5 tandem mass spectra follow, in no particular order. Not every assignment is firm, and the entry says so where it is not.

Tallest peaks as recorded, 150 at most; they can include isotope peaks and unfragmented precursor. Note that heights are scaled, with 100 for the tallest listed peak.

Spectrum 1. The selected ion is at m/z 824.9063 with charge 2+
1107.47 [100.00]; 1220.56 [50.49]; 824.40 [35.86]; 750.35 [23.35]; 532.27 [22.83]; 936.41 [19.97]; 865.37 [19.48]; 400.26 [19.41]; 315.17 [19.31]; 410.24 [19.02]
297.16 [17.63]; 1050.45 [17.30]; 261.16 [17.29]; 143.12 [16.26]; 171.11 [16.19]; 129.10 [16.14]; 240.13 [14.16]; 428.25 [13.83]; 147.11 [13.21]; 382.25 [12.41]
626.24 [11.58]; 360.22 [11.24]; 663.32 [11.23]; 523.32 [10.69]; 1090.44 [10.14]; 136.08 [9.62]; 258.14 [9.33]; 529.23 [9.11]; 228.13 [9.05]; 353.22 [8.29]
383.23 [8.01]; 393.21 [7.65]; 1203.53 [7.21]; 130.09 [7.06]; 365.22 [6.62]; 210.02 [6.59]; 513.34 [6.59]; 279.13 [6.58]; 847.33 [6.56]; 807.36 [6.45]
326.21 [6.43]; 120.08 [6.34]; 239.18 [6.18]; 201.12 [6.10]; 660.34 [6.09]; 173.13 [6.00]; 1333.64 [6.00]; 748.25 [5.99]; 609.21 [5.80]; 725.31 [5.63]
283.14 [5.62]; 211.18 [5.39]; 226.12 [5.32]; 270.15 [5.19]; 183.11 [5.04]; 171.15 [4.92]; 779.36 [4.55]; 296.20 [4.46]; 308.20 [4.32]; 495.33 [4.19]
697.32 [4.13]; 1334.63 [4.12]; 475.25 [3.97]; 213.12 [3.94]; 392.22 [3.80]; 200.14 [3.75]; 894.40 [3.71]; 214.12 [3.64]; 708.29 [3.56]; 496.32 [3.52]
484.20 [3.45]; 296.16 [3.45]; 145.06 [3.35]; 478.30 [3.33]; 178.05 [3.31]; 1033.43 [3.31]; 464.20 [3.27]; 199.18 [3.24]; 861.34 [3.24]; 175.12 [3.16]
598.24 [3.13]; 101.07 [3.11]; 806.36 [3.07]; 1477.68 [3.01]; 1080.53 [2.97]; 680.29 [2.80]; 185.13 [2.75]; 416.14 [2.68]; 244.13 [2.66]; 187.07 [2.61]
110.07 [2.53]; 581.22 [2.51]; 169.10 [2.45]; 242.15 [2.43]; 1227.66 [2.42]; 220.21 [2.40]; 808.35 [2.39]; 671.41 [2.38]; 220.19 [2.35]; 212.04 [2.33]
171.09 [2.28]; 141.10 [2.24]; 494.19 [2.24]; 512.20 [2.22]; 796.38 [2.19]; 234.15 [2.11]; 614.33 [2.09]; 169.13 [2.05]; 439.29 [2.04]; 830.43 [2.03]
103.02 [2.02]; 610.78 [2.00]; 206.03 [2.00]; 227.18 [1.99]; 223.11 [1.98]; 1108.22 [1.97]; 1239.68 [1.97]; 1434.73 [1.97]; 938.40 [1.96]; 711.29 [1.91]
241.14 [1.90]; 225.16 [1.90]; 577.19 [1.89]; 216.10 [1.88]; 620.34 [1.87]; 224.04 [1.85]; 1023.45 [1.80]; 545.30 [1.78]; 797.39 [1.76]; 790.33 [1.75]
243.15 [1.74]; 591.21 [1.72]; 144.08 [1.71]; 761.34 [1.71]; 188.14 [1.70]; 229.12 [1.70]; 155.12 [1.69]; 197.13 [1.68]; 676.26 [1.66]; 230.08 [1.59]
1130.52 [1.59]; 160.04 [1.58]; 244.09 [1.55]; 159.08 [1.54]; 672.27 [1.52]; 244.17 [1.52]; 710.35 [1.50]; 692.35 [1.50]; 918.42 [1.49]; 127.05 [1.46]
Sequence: GLGSLLGNADSMGDVNK as its M+1 isotope, probability 99%
Modifications: none | Elemental formula: C67H114N20O26S | Theoretical neutral mass: 1646.7934 Da | Measured neutral mass: 1647.798 Da (M+1 peak)
Fragment assignments:
- y11+, 1107.47
- y12+, 1220.56
- y7+, 750.35
- y5+, 532.27
- y9+, 936.41
- y8+, 865.37
- a5+, 400.26
- b4+, 315.17
- b5-H2O+, 410.24
- b4-H2O+, 297.16
- y10+, 1050.45
- y2+, 261.16
- a2+, 143.12
- b2+, 171.11
- y1-H2O+, 129.10
- int LGS-H2O, 240.13
- b5+, 428.25
- y1+, 147.11
- y3+, 360.22
- y6+, 663.32
- b6-H2O+, 523.32
- y11-NH3+, 1090.44
- int LGS, 258.14
- b3+, 228.13
- y12-NH3+, 1203.53
- y1-NH3+, 130.09
- int SL, 201.12
- int SL-CO, 173.13
- y13+, 1333.64
- int SL-H2O, 183.11
- y4+, 475.25
- a3+, 200.14
- int VN, 214.12
- int GS, 145.06
- y10-NH3+, 1033.43
- int LL-CO, 199.18
- y2-NH3+, 244.13
- int AD, 187.07
- y12++, 610.78
- int LL, 227.18
- int LGS-H2O iso1, 241.14
- y2-H2O+, 243.15
- int AD-CO, 159.08
- int GS-H2O, 127.05

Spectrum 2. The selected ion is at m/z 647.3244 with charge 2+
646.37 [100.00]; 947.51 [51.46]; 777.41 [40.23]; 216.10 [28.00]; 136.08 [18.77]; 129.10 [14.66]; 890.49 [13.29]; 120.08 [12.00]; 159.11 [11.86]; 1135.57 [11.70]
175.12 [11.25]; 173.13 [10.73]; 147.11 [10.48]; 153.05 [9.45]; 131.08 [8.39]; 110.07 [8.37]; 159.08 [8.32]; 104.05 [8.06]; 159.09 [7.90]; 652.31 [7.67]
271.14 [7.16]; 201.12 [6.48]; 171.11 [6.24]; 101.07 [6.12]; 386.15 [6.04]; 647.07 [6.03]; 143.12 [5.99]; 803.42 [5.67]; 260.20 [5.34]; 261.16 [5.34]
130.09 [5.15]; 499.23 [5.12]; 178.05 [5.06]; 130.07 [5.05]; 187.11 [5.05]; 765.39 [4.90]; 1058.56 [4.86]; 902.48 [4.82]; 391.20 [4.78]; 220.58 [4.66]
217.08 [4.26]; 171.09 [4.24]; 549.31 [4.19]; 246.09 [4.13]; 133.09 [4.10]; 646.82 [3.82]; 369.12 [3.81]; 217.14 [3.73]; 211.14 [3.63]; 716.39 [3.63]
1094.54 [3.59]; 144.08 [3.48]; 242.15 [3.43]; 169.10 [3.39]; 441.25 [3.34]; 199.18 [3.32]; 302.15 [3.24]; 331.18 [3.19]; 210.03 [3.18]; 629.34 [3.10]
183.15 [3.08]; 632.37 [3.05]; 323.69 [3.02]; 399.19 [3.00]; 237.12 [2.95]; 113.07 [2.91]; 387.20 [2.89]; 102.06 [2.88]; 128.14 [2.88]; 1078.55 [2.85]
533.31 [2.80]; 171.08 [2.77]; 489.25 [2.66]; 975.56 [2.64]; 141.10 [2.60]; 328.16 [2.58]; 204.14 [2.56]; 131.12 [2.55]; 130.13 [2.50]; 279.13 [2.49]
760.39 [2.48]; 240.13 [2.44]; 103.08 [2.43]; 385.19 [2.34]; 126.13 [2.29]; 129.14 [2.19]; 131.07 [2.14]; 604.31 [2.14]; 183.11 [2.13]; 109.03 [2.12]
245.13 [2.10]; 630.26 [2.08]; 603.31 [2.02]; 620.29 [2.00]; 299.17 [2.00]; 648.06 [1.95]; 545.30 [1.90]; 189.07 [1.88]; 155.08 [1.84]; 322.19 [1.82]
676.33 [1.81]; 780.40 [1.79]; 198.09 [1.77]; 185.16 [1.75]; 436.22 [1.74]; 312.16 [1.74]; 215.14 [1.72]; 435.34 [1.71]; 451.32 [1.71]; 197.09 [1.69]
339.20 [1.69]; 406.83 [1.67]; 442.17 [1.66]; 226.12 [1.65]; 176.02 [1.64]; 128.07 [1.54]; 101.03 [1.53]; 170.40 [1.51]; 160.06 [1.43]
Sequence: SAGMGLMPGGIFR, probability 99%
Modifications: none | Elemental formula: C56H92N16O15S2 | Theoretical neutral mass: 1292.6369 Da | Measured neutral mass: 1292.634 Da | Cleavage: one end was not made by the enzyme
Fragment assignments:
- y9+, 947.51
- y7+, 777.41
- b3+, 216.10
- y8+, 890.49
- F immonium, 120.08
- y11+, 1135.57
- y1+, 175.12
- a2+, 131.08
- b2+, 159.08
- M immonium, 104.05
- b5-H2O+, 386.15
- b6-H2O+, 499.23
- y5+, 549.31
- int GMG, 246.09
- int MGL, 302.15
- y6-NH3+, 629.34
- y6++, 323.69
- y10+, 1078.55
- y7-NH3+, 760.39
- y2+, 322.19
- b3-H2O+, 198.09

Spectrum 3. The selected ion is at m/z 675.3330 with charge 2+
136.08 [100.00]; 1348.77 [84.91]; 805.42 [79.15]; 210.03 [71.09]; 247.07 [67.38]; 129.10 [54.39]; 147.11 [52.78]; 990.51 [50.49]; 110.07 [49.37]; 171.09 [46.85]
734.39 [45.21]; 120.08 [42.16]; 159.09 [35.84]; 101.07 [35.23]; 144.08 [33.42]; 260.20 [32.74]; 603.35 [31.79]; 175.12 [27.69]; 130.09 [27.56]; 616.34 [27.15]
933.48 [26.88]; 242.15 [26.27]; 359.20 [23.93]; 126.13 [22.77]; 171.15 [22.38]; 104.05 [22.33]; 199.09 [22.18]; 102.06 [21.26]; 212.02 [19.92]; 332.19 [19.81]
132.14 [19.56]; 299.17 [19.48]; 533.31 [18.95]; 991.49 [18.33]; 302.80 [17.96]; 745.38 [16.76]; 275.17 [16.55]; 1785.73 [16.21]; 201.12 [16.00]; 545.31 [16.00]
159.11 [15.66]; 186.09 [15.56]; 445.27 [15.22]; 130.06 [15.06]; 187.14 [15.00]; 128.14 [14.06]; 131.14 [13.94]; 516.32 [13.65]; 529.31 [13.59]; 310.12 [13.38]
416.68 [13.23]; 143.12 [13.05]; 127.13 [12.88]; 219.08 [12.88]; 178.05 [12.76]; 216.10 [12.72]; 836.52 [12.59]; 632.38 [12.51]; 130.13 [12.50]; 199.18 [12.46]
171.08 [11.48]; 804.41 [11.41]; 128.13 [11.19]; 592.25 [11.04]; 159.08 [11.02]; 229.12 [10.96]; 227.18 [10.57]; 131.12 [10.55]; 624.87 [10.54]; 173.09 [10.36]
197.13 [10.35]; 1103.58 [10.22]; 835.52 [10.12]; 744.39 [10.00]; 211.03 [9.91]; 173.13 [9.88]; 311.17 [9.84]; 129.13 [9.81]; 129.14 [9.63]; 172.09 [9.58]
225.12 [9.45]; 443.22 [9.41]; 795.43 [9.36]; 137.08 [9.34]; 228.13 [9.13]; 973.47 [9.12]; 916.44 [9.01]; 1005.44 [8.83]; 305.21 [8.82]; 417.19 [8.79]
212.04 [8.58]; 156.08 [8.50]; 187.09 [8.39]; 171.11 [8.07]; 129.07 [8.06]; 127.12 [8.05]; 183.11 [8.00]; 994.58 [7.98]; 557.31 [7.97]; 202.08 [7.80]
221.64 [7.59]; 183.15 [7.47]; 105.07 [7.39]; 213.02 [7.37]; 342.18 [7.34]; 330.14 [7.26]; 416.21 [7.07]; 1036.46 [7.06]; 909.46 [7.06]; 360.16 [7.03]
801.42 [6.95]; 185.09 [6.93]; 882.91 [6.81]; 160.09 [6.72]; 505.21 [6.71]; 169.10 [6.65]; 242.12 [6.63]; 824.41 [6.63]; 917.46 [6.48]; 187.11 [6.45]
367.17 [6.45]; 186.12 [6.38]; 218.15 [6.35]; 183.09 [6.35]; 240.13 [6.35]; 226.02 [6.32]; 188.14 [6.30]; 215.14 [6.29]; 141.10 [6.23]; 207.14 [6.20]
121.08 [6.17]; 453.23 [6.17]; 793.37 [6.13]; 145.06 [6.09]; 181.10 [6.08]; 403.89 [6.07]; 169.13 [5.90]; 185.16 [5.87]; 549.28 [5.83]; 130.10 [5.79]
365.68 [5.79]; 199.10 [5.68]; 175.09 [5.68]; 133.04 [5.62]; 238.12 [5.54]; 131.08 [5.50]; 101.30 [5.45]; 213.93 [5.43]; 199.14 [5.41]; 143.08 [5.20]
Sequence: MDLGQAMSALGGAK, probability 99%
Modifications: none | Elemental formula: C55H96N16O19S2 | Theoretical neutral mass: 1348.6479 Da | Measured neutral mass: 1348.651 Da | Cleavage: one end was not made by the enzyme
Fragment assignments:
- y9+, 805.42
- b2+, 247.07
- y1-H2O+, 129.10
- y1+, 147.11
- y11+, 990.51
- y8+, 734.39
- Q immonium, 101.07
- y7+, 603.35
- y1-NH3+, 130.09
- y10+, 933.48
- int ALG, 242.15
- M immonium, 104.05
- y4+, 332.19
- int LGQ, 299.17
- y3+, 275.17
- y2-NH3+, 201.12
- int GGA, 186.09
- y5+, 445.27
- y6+, 516.32
- a2+, 219.08
- y12+, 1103.58
- int LGG, 228.13
- y11-NH3+, 973.47
- y10-NH3+, 916.44
- b3+, 360.16
- y2+, 218.15

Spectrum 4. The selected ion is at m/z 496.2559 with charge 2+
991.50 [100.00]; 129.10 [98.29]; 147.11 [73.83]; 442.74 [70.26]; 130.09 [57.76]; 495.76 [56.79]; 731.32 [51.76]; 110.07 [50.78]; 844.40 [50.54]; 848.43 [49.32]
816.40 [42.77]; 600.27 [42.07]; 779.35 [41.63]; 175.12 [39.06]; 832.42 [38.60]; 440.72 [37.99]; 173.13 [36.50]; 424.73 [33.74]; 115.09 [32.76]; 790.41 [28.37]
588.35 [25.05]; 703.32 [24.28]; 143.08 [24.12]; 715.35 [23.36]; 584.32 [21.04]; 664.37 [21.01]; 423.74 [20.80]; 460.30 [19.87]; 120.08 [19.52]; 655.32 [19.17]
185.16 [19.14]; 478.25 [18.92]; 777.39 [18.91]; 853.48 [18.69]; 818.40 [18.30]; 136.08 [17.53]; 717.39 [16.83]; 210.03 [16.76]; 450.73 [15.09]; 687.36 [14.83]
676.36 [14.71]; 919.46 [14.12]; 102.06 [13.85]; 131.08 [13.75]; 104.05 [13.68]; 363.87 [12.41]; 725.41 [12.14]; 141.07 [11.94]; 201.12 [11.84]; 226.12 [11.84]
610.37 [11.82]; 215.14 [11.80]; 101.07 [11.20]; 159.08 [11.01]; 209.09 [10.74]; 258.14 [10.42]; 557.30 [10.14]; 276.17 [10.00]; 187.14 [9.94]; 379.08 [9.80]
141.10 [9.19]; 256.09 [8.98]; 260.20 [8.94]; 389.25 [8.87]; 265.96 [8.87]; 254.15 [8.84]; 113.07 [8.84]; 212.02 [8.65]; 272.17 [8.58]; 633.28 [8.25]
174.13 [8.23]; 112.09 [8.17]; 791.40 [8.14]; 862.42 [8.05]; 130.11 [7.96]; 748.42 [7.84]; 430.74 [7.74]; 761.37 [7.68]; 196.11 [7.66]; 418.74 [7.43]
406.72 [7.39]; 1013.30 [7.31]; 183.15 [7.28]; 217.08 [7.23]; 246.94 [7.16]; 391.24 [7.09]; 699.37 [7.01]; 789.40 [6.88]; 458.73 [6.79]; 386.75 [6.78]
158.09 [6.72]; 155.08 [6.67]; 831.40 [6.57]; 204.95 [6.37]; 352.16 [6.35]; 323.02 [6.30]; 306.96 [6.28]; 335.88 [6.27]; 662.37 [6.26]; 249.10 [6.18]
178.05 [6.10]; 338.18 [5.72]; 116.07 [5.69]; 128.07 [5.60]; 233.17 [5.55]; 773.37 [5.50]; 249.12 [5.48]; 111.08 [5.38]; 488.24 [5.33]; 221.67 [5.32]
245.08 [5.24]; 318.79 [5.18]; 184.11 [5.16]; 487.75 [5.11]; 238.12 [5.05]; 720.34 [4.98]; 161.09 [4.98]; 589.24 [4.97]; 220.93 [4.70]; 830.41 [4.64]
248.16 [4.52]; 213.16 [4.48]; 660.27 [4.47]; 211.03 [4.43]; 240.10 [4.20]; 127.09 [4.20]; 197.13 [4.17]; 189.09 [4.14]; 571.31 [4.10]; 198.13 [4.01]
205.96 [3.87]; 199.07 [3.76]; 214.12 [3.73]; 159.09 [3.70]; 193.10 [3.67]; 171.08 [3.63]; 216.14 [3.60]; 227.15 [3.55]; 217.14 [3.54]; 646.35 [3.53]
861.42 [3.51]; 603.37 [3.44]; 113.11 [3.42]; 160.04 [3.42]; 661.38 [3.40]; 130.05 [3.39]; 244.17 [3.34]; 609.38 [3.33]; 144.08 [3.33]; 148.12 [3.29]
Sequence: AAADRDMLK as its M+1 isotope, probability 99%
Modifications: none | Elemental formula: C40H71N13O14S | Theoretical neutral mass: 989.4964 Da | Measured neutral mass: 990.497 Da (M+1 peak)
Fragment assignments:
- y1-H2O+, 129.10
- y1+, 147.11
- y1-NH3+, 130.09
- b7+, 731.32
- b8+, 844.40
- y7+, 848.43
- a8+, 816.40
- b6+, 600.27
- a2+, 115.09
- a7+, 703.32
- b2+, 143.08
- y6+, 777.39
- y8+, 919.46
- M immonium, 104.05
- y2+, 260.20
- R-NH3 immonium, 112.09
- y1-H2O+ iso1, 130.11
- b3-H2O+, 196.11
- y3+, 391.24
- y7-NH3+, 831.40
- y5+, 662.37
- y7-H2O+, 830.41
- b3+, 214.12
- y1+ iso1, 148.12

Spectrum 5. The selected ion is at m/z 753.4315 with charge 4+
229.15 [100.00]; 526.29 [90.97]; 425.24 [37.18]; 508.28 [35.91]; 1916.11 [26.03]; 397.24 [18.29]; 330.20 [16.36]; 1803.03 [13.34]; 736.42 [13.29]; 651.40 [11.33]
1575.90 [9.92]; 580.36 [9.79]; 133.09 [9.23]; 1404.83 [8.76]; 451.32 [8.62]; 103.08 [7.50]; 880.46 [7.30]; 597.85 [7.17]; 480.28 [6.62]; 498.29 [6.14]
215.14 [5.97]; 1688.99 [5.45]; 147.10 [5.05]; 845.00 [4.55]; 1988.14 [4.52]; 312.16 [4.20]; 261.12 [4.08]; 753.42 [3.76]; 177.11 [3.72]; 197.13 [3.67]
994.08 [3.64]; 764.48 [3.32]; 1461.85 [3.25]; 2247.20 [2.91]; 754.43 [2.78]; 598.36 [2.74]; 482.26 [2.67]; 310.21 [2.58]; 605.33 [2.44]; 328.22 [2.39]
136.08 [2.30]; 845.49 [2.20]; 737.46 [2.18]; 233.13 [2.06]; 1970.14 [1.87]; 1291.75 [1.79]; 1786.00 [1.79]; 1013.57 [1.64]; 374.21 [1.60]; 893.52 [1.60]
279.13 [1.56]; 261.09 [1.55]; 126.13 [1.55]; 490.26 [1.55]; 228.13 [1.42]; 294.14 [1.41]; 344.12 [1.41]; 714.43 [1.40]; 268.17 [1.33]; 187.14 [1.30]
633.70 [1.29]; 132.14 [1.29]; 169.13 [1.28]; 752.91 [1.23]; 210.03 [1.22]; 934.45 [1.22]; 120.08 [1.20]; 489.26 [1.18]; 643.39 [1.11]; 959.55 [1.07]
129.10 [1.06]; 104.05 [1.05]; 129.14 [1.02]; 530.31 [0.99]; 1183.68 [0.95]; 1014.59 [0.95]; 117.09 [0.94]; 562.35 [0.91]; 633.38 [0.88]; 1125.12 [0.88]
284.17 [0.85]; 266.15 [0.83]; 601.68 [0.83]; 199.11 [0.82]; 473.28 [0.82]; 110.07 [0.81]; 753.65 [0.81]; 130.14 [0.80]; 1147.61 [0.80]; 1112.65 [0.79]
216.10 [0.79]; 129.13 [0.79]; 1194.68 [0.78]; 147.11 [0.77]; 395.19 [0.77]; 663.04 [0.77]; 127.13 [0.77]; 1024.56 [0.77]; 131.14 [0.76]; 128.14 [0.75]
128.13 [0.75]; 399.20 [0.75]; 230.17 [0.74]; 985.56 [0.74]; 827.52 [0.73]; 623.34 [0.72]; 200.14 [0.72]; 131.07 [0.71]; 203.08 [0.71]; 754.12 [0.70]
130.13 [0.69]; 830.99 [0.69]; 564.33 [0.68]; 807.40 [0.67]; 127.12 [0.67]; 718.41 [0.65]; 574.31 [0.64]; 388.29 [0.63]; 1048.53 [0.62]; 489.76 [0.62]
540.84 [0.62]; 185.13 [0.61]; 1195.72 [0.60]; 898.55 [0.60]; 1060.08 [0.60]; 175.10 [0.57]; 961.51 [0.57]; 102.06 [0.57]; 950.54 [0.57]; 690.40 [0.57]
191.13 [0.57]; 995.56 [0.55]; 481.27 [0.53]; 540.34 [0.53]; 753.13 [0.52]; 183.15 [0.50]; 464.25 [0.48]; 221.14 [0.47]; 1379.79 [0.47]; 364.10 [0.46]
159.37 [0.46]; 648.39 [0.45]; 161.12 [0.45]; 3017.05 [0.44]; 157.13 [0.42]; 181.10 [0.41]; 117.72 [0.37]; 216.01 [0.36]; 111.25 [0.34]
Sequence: no reliable match
Measured neutral mass: 3009.697 Da

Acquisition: Proteins were cut into peptides with trypsin. The software merged each recognised isotope cluster into one peak at charge 1.